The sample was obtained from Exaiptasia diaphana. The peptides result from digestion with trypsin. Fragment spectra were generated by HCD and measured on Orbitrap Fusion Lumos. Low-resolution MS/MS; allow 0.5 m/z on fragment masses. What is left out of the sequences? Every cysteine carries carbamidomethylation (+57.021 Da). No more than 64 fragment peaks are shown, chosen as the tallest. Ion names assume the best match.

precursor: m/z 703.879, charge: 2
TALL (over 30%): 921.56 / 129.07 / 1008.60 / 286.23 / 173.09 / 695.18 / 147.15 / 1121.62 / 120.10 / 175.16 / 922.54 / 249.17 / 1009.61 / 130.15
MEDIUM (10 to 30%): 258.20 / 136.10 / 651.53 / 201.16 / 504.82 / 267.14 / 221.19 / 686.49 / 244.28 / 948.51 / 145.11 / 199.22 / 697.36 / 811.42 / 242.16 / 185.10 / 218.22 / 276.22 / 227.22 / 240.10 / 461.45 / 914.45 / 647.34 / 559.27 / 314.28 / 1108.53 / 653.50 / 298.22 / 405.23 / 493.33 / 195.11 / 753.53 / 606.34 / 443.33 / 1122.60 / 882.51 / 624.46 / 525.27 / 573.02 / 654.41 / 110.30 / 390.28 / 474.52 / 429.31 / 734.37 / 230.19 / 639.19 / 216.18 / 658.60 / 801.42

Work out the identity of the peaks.
147.15 y1 +K, 390.28 y3 +DK, 624.46 y5 +SF, 921.56 y8 +PEA, 461.45 y8^2, 1008.60 y9 +S, 504.82 y9^2, 1121.62 y10 +L, 653.50 y12^2 +AL, 173.09 b2 +TA, 286.23 b3 +L, 129.07 y1-H2O, 606.34 y5-H2O, 145.11 a2, 258.20 a3 or y2-NH3, 695.18 precursor-H2O^2, 120.10 F immonium, 922.54 y8+i, 1009.61 y9+i, 1122.60 y10+i

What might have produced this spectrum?
TALLSPEASFDKK - 0.99